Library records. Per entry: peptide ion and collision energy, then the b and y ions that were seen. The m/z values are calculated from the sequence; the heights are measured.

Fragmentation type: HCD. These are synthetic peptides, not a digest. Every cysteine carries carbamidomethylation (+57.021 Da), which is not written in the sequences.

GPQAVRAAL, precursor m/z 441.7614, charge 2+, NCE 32
132.102 8 y1
155.081 33 b2
203.139 3 y2
274.176 1 y3
283.140 10 b3
305.177 2 b6++
340.696 2 b7++
354.177 6 b4
364.724 1 y7++
413.251 22 y8++
430.277 16 y4
453.246 1 b5
529.346 38 y5
600.383 100 y6
609.347 3 b6
680.384 3 b7
728.441 66 y7
751.421 4 b8

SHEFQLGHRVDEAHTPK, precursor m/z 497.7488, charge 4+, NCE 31
147.113 28 y1
225.098 91 b2
241.640 4 y4++
244.166 74 y2
277.158 15 y5++
315.138 12 b5++
345.213 22 y3
354.141 33 b3
397.207 5 y10+++
416.214 6 y11+++
436.214 16 b11+++
453.909 6 y12+++
482.272 5 y4
501.209 26 b4
526.778 4 y9++
545.618 6 y14+++
548.594 12 b14+++
582.276 5 b15+++
588.632 18 y15+++
595.307 21 y10++
596.305 7 b10++
614.627 5 b16+++
623.818 95 y11++
629.268 42 b5
653.818 20 b11++
680.360 41 y12++
682.352 100 y6
718.339 29 b12++
744.389 12 y13++
753.858 36 b13++

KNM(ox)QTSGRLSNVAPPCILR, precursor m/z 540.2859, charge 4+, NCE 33
175.119 51 y1
201.147 2 y3++
281.163 2 y4++
288.203 15 y2
310.147 3 b5++
329.689 21 y5++
378.215 87 y6++
401.287 7 y3
413.734 1 y7++
516.766 4 b9++
520.289 4 y9++
560.282 5 b10++
561.318 8 y4
617.304 100 b11++
624.314 4 b17+++
658.370 49 y5
666.838 50 b12++
702.357 17 b13++
755.423 68 y6
826.460 3 y7

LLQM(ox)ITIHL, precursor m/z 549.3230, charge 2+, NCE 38
132.102 2 y1
227.175 14 b2
242.150 11 y4++
269.161 100 y2
355.234 7 b3
382.245 14 y3
436.239 2 y7++
483.293 27 y4
502.269 3 b4
596.377 19 y5
743.412 14 y6
871.471 6 y7
984.555 2 y8

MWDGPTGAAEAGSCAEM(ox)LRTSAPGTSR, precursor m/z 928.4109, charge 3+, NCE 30
175.119 24 y1
318.127 31 b2
433.154 17 b3
490.175 8 b4
517.273 10 y5
675.342 5 y7
776.390 6 y8
816.334 7 b8
820.380 10 y15++
848.891 54 y16++
884.409 62 y17++
948.931 55 y18++
984.449 100 y19++
1019.968 40 y20++
1048.478 59 y21++
1099.002 27 y22++
1147.529 48 y23++
1176.039 66 y24++
1233.553 78 y25++

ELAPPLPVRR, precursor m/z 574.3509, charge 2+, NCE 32
175.119 19 y1
243.134 18 b2
314.171 3 b3
369.243 8 y6++
417.769 100 y7++
453.288 27 y8++
508.277 1 b5
509.830 17 y9++
527.341 10 y4
621.361 1 b6
640.425 2 y5
737.478 17 y6
834.531 18 y7
905.568 4 y8
973.583 7 b9

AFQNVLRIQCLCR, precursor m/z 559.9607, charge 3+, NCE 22
175.119 1 y1
219.113 26 b2
224.620 1 y3++
304.636 1 y4++
335.150 1 y2
347.171 10 b3
368.665 1 y5++
415.238 5 b7++
425.207 1 y6++
448.234 2 y3
461.214 4 b4
471.780 1 b8++
503.258 20 y7++
535.809 3 b9++
559.800 100 y8++
608.264 8 y4
609.334 16 y9++
615.824 1 b10++
666.355 74 y10++
673.367 2 b6
730.385 93 y11++
736.323 4 y5
803.919 2 y12++
829.468 1 b7
849.407 3 y6
942.552 1 b8

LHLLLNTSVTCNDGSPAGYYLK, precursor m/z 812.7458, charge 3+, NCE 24
147.113 10 y1
251.150 16 b2
260.197 14 y2
364.234 15 b3
403.250 9 b7++
406.221 40 y7++
423.260 22 y3
477.318 18 b4
546.824 15 b10++
643.345 18 y5
672.798 9 y12++
704.445 8 b6
714.382 7 y6
723.322 25 y13++
741.375 14 b13++
769.885 8 b14++
805.493 18 b7
811.435 100 y7
892.525 19 b8
898.467 18 y8
955.488 56 y9
991.594 26 b9
1070.515 24 y10
1092.641 16 b10
1184.558 27 y11
1344.589 20 y12
1445.637 18 y13

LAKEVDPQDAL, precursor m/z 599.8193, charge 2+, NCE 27
132.102 20 y1
185.128 19 b2
203.139 30 y2
313.223 6 b3
318.166 9 y3
377.211 5 b7++
441.240 13 b8++
442.266 11 b4
446.225 3 y4
498.753 100 b9++
534.272 49 b10++
541.334 53 b5
543.277 59 y5
656.361 85 b6
658.304 21 y6
753.414 3 b7
757.373 1 y7
881.473 24 b8
886.415 1 y8
996.500 37 b9
1014.510 15 y9
1067.537 20 b10
1085.547 6 y10

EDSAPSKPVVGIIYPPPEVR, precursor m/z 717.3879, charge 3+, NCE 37
175.119 8 y1
202.119 1 y3++
245.077 5 b2
250.645 2 y4++
274.187 17 y2
299.171 15 y5++
332.109 4 b3
347.698 17 y6++
403.146 3 b4
429.229 1 y7++
500.199 1 b5
500.283 16 y4
534.272 2 b11++
597.336 33 y5
694.388 100 y6
715.326 2 b7
812.378 1 b8
857.452 32 y7
911.447 2 b9
970.536 10 y8
1010.515 1 b10
1067.537 15 b11
1083.620 1 y9
1140.641 3 y10
1180.621 8 b12
1239.710 1 y11
1293.705 1 b13
1435.831 2 y13

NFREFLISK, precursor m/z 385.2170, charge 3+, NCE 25
147.113 29 y1
174.118 9 y3++
209.614 1 b3++
230.660 9 y4++
234.145 87 y2
262.119 2 b2
274.135 1 b4++
347.229 100 y3
347.669 2 b5++
418.220 3 b3
446.766 26 y7++
460.313 31 y4
504.269 1 b8++
520.300 47 y8++
547.262 11 b4
607.381 3 y5
694.331 22 b5
736.424 3 y6
807.415 9 b6

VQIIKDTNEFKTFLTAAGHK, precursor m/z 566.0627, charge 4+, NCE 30
147.113 14 y1
228.134 100 b2
242.137 8 y5++
284.172 6 y2
292.661 13 y6++
341.193 6 y3
341.218 10 b3
412.230 28 y4
473.261 5 b12+++
473.261 5 y9++
483.267 39 y5
521.282 5 b9++
522.275 3 y14+++
522.284 3 b13+++
584.315 53 y6
603.316 27 y16+++
610.843 12 y11++
641.011 33 y17+++
641.019 33 b17+++
675.364 4 y12++
678.705 92 y18+++
697.399 17 y7
709.388 8 b12++
721.392 34 y19+++
732.386 4 y13++
782.910 12 y14++
782.922 12 b13++
840.423 27 y15++
844.468 9 y8
904.471 39 y16++
945.515 19 y9
961.013 8 y17++
961.025 8 b17++
1188.626 4 b10

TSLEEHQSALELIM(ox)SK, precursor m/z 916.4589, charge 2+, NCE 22
234.145 33 y2
381.180 100 y3
431.214 22 b4
494.264 40 y4
560.256 26 b5
607.348 59 y5
636.834 34 y11++
697.315 47 b6
701.356 35 y12++
736.391 41 y6
765.877 47 y13++
799.890 14 b14++
822.419 54 y14++
825.374 68 b7
843.406 16 b15++
849.475 35 y7
865.935 15 y15++
912.406 26 b8
920.512 27 y8
983.443 27 b9
1007.544 69 y9
1096.527 27 b10
1135.603 50 y10
1225.570 47 b11
1272.662 50 y11
1338.654 48 b12
1401.704 13 y12
1530.747 19 y13
1598.773 29 b14